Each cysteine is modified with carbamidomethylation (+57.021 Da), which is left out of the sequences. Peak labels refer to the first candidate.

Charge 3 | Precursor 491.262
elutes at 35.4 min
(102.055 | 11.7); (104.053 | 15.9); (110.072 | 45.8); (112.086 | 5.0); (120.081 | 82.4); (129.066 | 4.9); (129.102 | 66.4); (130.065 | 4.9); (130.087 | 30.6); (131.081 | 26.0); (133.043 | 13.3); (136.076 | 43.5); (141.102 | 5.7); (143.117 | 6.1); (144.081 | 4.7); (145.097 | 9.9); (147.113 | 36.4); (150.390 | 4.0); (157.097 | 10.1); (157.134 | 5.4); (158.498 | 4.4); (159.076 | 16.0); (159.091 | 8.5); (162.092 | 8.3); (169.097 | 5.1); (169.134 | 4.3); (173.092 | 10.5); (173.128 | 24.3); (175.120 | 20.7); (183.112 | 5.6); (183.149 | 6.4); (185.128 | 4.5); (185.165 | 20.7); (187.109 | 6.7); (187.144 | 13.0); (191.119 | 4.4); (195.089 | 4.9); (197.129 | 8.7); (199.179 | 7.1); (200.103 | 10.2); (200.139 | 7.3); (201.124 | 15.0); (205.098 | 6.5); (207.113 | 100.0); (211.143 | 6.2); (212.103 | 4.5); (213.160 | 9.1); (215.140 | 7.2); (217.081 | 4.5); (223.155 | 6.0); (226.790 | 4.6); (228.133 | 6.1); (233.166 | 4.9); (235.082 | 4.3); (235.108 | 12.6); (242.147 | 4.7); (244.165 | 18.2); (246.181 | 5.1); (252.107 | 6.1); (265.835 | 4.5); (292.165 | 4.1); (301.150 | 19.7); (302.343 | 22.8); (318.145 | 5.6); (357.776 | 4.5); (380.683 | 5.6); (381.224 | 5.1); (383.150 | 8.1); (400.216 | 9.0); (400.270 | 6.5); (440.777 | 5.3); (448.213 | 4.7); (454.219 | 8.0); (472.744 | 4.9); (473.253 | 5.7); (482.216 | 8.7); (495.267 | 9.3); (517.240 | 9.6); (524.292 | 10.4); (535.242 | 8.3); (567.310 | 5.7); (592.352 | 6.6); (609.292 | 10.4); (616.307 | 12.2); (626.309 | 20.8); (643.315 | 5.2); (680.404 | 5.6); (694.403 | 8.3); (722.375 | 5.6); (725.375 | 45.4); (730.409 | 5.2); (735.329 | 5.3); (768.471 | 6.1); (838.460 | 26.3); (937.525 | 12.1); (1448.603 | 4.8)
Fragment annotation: 147.113: y_1 +K, 244.165: y_2 +P, 381.224: y_3 +H, 495.267: y_4 +N, 626.309: y_5 +M, 725.375: y_6 +V, 838.460: y_7 +I, 937.525: y_8 +V, 235.108: b_2 +SF, 129.102: y_1-18, 130.087: y_1-17, 318.145: b_3-18, 517.240: b_5-18, 616.307: b_6-18, 207.113: a_2, 145.097: int TA-28, 173.092: int TA, 185.165: int VI-28, 200.103: int AQ, 200.139: int QV-28, 213.160: int VI, 228.133: int QV, 252.107: int NH, 301.150: int TAQ, 383.150: int MNH, 400.216: int TAQV, 482.216: int VMNH, 104.053: imm. M, 110.072: imm. H, 120.081: imm. F
Candidate: SFTAQVIVMNHPK
Estimated confidence: 0.99
Close rivals: none
Elemental formula: C66H106N18O18S
Theoretical neutral mass: 1470.7653 Da
Intensity explained: 56%
Backbone bonds with an ion: 9 of 12
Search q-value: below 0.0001
Observed mass: 1470.764 Da
Residues the ladder does not order: S1-F2, T3-Q5

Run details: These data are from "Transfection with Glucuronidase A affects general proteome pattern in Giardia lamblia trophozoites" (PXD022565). The specimen is from Giardia duodenalis assemblage B. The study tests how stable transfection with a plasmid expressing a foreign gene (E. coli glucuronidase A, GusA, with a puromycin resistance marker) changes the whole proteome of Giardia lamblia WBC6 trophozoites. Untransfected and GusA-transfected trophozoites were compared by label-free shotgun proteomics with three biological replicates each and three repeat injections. Recorded for this sample: strain: WBC6; material: trophozoites; genotype: wild type (untransfected); medium: modified TYI-S-33. Protease for the digest: trypsin. Data were collected with HCD fragmentation on Q Exactive HF.